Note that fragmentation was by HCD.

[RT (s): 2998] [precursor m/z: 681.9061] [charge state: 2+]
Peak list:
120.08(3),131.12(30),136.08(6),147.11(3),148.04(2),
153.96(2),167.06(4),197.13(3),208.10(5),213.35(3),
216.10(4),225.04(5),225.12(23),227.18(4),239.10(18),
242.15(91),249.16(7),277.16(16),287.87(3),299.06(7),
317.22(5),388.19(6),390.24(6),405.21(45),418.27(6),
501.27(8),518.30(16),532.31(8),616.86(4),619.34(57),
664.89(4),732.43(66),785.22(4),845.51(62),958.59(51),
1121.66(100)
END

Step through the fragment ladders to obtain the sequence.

The neutral mass is 1361.798 Da for the 2+ precursor at m/z 681.9061.

y series read C-terminus first; origin at water plus a proton (19.018):
y1 147.11: +128.09 = K
y3 317.22: +170.11 = a gap that may be A + V, or G + L/I (this step gives no order)
y4 418.27: +101.05 = T
y5 532.31: +114.04 = N
y6 619.34: +87.03 = S
y7 732.43: +113.09 = L/I
y8 845.51: +113.08 = L/I
y9 958.59: +113.08 = L/I
y10 1121.66: +163.07 = Y
Delta mass, final y ion to intact peptide (MH+): 241.14 = a gap that may be L/I + Q (this step gives no order)

b series read N-terminus first; origin at a proton (1.007):
b2 242.15: +241.14 = a gap that may be L/I + Q (this step gives no order)
b3 405.21: +163.06 = Y
b4 518.30: +113.09 = L/I

These singly charged ions give only part of the sequence: [241.14]YLLLSNT[170.11]K. L is written for L/I.

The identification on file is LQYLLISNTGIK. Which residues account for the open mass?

LQ weighs 241.143, for the gap of 241.14.
GI weighs 170.106, for the gap of 170.11.
Peptide mass: 1361.792 Da (calculated).

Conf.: 0.99
Fragment ions:
  1121.66 y10
  242.15 b2
  732.43 y7
  845.51 y8
  619.34 y6
  958.59 y9
  405.21 b3
  225.12 b2-NH3
  518.30 b4
  277.16 YL internal
  501.27 b4-NH3
  532.31 y5
  249.16 YL-CO internal
  418.27 y4
  136.08 immonium Y
  390.24 YLL internal
  388.19 b3-NH3
  317.22 y3
  616.86 y11-NH3++
  227.18 LL internal
  216.10 NT internal
  147.11 y1